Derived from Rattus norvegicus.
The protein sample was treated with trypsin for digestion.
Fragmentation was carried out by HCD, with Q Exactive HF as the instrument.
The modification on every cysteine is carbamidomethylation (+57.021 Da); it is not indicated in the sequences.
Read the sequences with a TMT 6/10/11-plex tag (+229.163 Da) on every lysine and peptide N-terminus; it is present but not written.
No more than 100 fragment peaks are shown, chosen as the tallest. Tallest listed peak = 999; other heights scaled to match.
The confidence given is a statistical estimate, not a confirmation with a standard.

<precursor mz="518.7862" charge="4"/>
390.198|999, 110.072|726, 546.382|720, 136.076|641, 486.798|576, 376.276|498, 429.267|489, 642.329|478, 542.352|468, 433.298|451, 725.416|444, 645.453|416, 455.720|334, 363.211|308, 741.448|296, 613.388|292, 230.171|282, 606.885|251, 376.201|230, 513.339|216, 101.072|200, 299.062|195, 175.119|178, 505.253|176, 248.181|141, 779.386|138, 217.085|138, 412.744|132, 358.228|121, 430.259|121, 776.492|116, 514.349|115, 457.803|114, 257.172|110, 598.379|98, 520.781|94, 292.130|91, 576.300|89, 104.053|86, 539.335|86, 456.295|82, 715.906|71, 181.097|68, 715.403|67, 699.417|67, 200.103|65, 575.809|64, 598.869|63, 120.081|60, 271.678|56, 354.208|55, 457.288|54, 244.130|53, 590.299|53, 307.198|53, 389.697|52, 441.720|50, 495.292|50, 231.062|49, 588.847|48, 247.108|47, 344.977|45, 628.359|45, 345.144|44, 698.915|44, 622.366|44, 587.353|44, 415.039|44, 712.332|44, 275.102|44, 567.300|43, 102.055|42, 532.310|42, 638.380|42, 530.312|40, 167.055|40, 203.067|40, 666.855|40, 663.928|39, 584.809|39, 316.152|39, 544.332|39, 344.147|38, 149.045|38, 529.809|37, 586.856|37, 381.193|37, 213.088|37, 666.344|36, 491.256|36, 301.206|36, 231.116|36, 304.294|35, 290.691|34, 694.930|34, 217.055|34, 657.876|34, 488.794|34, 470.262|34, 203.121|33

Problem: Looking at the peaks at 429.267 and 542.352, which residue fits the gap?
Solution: Subtraction gives 113.085, which matches the residue mass of leucine or isoleucine (L/I) (113.084).

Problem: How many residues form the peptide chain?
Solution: 14 residues in total.

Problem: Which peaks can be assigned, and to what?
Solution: 101.072 is imm Q, 110.072 is imm H, 136.076 is imm Y, 230.171 is cleaved tag, 257.172 is y2(2+), 316.152 is TDV internal, 345.144 is QTD internal, 354.208 is y4-18(2+), 358.228 is b1, 363.211 is y4(2+), 376.276 is y1, 412.744 is y5(2+), 429.267 is b2, 470.262 is y6(2+), 513.339 is y2, 514.349 is a3, 520.781 is y7(2+), 542.352 is b3, 575.809 is y8-18(2+), 576.300 is y8-17(2+), 584.809 is y8(2+), 613.388 is b4, 628.359 is y3, 666.344 is y9(2+), 725.416 is y4, 741.448 is b5

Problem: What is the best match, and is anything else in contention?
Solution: QALAQYQTDVPDHK
Certainty: confident, 99%
Also possible: -

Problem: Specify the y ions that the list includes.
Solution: y1, y2, y3, y4, y5, y6, y7, y8 and y9.

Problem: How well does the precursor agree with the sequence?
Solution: Error +2.6 ppm vs. calculated m/z 518.7849.

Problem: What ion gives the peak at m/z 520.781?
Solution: m/z 520.781, ion y7(2+), the last 7 residues (TDVPDHK), charge 2+.

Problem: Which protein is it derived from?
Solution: Complement C3 (C3, A6KQR3), residues 1277 to 1290.